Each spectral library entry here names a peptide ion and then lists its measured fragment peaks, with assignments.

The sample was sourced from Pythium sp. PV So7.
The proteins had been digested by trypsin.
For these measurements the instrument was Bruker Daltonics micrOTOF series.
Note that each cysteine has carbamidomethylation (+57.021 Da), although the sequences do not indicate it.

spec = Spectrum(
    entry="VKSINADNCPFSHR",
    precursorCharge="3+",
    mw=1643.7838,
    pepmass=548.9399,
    Mz=[312.183,322.174,399.209,402.199,409.943,421.730,430.240,487.737,501.249,501.745,510.243,514.274,515.929,516.244,542.930,543.600,546.284,552.277,609.268,609.750,626.315,643.330,691.800,728.395,732.277,743.372,775.321,803.363,842.432,845.343,877.405,917.410,958.453,1002.465,1085.541,1104.554,1330.605,1399.637,1417.633,1545.726],
    height=[2.9,3.5,11.1,4.1,6.9,3.3,3.3,5.4,3.2,5.5,4.5,3.5,7.2,6.1,3.7,4.5,12.6,3.8,9.1,3.4,5.1,79.5,2.9,5.7,6.5,4.1,3.1,6.5,12.1,6.7,2.9,11.7,4.4,3.4,21.3,95.4,11.1,12.2,100.0,14.6],
    assignment=["y2","y5++","y3","","","b8++","","","","b9++","","","","","prec-H2O+++","","y4","","y10++","","y5-NH3","y5","","b7","","","","y6","b8","","","y7","","b9","","","y11","y12-H2O","y12","y13"]
)
Conf.: 0.99

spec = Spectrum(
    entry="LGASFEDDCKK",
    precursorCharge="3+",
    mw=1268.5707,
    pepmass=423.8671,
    Mz=[407.423,428.258,435.232,471.207,475.277,499.295,504.155,505.710,514.232,519.742,521.208,527.675,535.238,546.331,554.166,578.746,583.747,609.293,617.354,648.306,665.283,688.404,747.371,776.356,794.331,802.878,941.402,943.382,1028.048,1028.431,1039.179,1099.503],
    height=[8.9,18.0,10.8,16.3,10.6,17.2,9.1,9.1,25.1,11.0,10.0,8.1,9.0,18.3,13.2,59.5,21.8,12.8,98.9,34.1,26.8,43.2,18.0,34.3,88.7,23.2,34.8,8.7,8.5,100.0,32.7,64.6],
    assignment=["","","y3","y7++","","","","y8-H2O++","","","","","","","","y10++","","","","","y5","","","","y6","","y7","","","y8","",""]
)
Conf.: 0.99

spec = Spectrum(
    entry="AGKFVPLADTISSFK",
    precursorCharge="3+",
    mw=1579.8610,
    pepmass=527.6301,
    Mz=[363.500,397.212,402.904,404.229,420.222,450.237,468.240,475.297,503.296,510.113,511.299,538.331,538.794,540.294,566.282,581.328,600.353,602.352,626.356,646.854,682.377,685.441,686.870,713.428,722.353,765.633,767.857,779.390,784.487,797.400,812.478,850.432,868.439,878.315,981.518,1141.727,1253.689,1270.741,1301.672,1543.228],
    height=[13.3,23.1,17.2,11.5,13.3,15.8,53.6,11.5,76.8,20.8,14.0,13.4,16.6,15.9,18.3,39.8,61.1,26.3,11.4,11.8,65.1,26.7,19.9,79.1,67.1,30.6,28.5,17.9,39.6,100.0,12.5,13.6,81.4,22.6,18.0,23.6,12.1,25.2,29.1,13.0],
    assignment=["","","","b4","","y4-H2O","y4","","b5","","","","","","","y5","b6","","","","y6","a7","","b7","","","","y7-H2O","","y7","","y8-H2O","y8","","y9","","","","",""]
)
Conf.: 0.99